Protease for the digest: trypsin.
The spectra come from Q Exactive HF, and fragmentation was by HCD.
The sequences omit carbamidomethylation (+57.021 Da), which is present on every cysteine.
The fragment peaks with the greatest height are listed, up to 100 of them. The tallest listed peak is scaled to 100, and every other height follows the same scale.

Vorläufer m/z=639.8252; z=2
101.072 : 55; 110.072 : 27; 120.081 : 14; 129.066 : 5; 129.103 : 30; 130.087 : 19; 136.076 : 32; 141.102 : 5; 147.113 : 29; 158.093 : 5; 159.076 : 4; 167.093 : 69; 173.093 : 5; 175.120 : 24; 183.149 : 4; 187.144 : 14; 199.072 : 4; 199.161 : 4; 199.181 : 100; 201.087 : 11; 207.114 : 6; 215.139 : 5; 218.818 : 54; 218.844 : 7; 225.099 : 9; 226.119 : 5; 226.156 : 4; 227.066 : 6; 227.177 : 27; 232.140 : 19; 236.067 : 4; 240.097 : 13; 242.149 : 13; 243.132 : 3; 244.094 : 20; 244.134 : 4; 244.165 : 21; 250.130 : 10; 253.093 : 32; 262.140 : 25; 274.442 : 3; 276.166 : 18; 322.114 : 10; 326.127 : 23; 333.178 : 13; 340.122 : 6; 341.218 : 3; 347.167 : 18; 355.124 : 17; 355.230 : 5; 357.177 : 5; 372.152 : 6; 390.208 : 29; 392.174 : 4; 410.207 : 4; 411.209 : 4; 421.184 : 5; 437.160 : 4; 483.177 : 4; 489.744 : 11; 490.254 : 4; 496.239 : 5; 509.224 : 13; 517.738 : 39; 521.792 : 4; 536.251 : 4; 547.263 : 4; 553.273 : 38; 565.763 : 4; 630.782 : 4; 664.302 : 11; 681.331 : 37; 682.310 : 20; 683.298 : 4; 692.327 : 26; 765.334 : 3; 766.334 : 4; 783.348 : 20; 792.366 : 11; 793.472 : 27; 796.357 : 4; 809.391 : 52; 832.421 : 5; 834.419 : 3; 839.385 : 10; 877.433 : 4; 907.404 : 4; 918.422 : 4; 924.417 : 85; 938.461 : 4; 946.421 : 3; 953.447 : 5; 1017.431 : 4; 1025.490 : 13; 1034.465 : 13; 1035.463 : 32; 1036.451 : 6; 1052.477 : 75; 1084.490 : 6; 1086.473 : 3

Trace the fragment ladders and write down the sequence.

Neutral mass 1277.636 Da (precursor m/z 639.8252, 2+).

y ions in order from the C-terminus, measured from water plus a proton (19.018):
y1 175.120: +156.102 = R
y2 276.166: +101.046 = T
y3 390.208: +114.042 = N
y4 553.273: +163.065 = Y
y5 681.331: +128.058 = Q
y6 809.391: +128.060 = Q
y7 924.417: +115.026 = D
y8 1052.477: +128.060 = Q
Taking the last y ion from MH+ leaves 226.17 = perhaps L/I + L/I

b ions: N-terminus first, starting mass one proton (1.007):
b2 227.177: +226.170 = perhaps L/I + L/I
b3 355.230: +128.053 = Q

From these steps alone: [gap 226.170]QDQQYNTR.

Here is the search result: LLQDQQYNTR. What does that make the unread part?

226.170: LL, 226.168 by calculation
Its calculated mass is 1277.636 Da, and the precursor gives 1277.636.

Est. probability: 0.99
Peak labels:
- a2, 199.181
- y7, 924.417
- y8, 1052.477
- imm(Q), 101.072
- y6, 809.391
- y8-H2O 2+, 517.738
- y4, 553.273
- y5, 681.331
- imm(Y), 136.076
- y8-NH3, 1035.463
- y3, 390.208
- b2, 227.177
- y1, 175.120
- int. QD, 244.094
- y2, 276.166
- int. LQ, 242.149
- y8-H2O, 1034.465
- y5-NH3, 664.302
- y6-NH3, 792.366
- int. QDQ, 372.152
- y1-NH3, 158.093
- b3, 355.230
- int. LQD, 357.177
- y4-NH3, 536.251